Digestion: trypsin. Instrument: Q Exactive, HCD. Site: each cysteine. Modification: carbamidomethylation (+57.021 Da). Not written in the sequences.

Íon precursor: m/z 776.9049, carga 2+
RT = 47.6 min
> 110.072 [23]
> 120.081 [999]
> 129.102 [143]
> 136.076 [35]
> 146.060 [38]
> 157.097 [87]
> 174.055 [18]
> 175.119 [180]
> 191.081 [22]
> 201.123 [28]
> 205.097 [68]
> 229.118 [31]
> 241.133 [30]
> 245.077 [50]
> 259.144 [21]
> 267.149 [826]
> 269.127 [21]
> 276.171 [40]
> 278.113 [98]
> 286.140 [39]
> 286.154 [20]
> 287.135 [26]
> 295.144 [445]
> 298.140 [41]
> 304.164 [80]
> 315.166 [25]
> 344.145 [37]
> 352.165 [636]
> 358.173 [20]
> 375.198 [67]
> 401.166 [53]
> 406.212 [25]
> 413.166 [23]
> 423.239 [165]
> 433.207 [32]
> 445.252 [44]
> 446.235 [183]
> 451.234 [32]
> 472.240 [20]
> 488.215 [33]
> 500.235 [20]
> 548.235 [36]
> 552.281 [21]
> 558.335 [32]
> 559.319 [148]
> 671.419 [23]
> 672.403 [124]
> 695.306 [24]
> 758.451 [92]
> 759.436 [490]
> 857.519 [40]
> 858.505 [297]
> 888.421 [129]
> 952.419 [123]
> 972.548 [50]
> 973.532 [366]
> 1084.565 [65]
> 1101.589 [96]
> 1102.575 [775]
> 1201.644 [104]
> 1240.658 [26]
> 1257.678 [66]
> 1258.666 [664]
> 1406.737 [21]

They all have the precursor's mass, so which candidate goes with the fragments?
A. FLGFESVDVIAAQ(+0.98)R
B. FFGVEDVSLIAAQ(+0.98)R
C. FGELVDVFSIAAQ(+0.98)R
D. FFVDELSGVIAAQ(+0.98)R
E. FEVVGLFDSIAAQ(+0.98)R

Candidate B, FFGVEDVSLIAAQ(+0.98)R. Matched ions (b and y): 5 for A, 16 for B, 6 for C, 7 for D and 5 for E.

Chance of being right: 99%
Labelled peaks: immonium F at 120.081, a2 at 267.149, y10 at 1102.575, y12 at 1258.666, b3 at 352.165, y7 at 759.436, b2 at 295.144, y9 at 973.532, y8 at 858.505, y4 at 446.235, y1 at 175.119, a4 at 423.239, y5 at 559.319, internal GV-CO at 129.102, y6 at 672.403, y11 at 1201.644, internal GV at 157.097, y2 at 304.164, internal FG at 205.097, y3 at 375.198, y10-H2O at 1084.565, internal GVED at 401.166, internal ED at 245.077, internal GVE at 286.140, internal VED at 344.145, internal FGVE at 433.207, b4 at 451.234, internal VE at 229.118, internal SL at 201.123, y12-H2O at 1240.658, y2-NH3 at 287.135, b6 at 695.306, y3-NH3 at 358.173